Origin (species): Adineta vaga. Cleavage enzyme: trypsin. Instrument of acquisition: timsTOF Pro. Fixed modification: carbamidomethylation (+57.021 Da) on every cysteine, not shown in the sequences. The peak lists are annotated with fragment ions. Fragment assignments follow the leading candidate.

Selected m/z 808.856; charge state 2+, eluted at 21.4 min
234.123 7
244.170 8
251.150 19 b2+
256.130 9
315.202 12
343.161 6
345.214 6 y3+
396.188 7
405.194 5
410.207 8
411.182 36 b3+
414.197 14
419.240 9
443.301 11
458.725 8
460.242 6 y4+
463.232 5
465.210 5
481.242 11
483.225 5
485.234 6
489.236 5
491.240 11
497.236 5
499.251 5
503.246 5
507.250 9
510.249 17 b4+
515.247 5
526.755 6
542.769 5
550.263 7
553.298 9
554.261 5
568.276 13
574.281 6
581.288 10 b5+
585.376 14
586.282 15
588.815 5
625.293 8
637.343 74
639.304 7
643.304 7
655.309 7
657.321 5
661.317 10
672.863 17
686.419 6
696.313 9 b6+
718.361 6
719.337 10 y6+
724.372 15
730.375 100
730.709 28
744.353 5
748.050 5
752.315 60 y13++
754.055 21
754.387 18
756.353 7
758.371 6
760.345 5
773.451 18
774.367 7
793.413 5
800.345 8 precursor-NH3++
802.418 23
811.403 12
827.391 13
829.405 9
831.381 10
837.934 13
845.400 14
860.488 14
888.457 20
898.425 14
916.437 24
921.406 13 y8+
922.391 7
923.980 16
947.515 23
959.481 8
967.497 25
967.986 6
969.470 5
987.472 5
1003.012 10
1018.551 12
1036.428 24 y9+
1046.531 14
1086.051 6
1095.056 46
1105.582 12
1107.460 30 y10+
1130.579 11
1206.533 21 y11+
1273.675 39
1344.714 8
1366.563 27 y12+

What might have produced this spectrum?
IHCVADSDCVN[+0.9840]TPK
Reliability: high, 98%

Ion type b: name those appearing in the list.
b2, b3, b4, b5 and b6.

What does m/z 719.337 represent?
The peak at m/z 719.337 is the ion y6+, which here means the last 6 residues (CVNTPK), charge 1+.

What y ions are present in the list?
y3, y4, y6, y8, y9, y10, y11, y12 and y13.

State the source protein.
DUF2252 domain-containing protein (XAT740_LOCUS38564, A0A815RUG5, Adineta ricciae), residues 404 to 417; number of other genes with the same peptide: 4.